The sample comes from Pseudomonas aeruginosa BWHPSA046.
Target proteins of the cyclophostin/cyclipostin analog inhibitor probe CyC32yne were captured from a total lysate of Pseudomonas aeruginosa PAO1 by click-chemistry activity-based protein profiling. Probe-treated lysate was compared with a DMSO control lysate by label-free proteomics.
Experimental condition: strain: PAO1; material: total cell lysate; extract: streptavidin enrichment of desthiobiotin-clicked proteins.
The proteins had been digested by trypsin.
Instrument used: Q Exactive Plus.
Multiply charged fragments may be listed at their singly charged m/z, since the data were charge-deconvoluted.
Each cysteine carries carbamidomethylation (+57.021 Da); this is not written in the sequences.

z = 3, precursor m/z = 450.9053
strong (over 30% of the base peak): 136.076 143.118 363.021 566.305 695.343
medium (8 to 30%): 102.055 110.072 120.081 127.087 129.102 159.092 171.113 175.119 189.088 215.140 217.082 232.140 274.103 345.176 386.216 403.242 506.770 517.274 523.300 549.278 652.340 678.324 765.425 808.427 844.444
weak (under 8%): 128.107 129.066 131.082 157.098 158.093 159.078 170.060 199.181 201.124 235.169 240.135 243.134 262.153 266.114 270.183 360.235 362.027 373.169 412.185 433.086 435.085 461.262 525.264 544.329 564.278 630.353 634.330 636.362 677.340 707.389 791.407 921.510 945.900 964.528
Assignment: unidentified
Precursor neutral mass: 1349.694 Da